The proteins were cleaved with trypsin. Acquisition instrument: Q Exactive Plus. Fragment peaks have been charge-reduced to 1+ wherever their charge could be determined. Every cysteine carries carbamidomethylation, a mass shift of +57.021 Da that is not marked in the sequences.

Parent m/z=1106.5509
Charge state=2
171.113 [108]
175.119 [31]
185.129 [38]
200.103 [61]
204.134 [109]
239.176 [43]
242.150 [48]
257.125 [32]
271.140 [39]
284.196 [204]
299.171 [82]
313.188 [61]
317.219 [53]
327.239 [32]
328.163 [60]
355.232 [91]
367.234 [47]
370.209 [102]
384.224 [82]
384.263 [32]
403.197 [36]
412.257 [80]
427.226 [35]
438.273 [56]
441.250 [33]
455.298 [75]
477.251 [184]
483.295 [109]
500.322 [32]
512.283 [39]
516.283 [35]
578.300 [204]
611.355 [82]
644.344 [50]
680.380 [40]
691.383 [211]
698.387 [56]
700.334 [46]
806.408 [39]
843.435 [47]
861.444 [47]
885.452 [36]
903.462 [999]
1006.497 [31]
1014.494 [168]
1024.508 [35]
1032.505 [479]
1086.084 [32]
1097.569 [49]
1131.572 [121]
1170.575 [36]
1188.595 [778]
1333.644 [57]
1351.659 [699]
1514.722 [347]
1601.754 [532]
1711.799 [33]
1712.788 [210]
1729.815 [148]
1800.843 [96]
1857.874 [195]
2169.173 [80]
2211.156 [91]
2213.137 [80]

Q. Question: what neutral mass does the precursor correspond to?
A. Computed: 2211.087 Da. Method: (m/z − 1.00728) × 2.

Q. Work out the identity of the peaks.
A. y2 +GK 204.134, y3 +L 317.219, y4 +C 477.251, y5 +T 578.300, y6 +L 691.383, y7 +D 806.408, y8 +P 903.462, y9 +E 1032.505, y10 +V 1131.572, y11 +G 1188.595, y12 +Y 1351.659, y13 +Y 1514.722, y14 +S 1601.754, y15 +Q 1729.815, y16 +A 1800.843, y17 +G 1857.874, b2 +VA 171.113, b3 +L 284.196, b4 +A 355.232, b5 +G 412.257, b6 +A 483.295, b7 +Q 611.355, b8 +S 698.387, b9 +Y 861.444, b10 +Y 1024.508, y8-H2O 885.452, y9-H2O 1014.494, y11-H2O 1170.575, y12-H2O 1333.644, y15-H2O 1711.799, y15-NH3 1712.788, b8-H2O 680.380, b9-H2O 843.435, b10-H2O 1006.497, a4 327.239, a5 384.263, a6 455.298, internal AL 185.129, internal AQ 200.103, internal LAG 242.150, internal GAQ 257.125, internal ALAG 313.188, internal AGAQ 328.163, internal PDLTCL 700.334

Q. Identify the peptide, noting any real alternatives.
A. VALAGAQSYYGVEPDLTCLGK [almost certain]

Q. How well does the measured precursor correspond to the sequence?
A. Taking 1106.5514 as the calculated m/z, the error equals -0.4 ppm.

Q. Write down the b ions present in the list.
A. b2, b3, b4, b5, b6, b7, b8, b9 and b10.

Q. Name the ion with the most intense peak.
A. m/z 903.462 corresponds to y8, i.e. the last 8 residues (PDLTCLGK), charge 1+.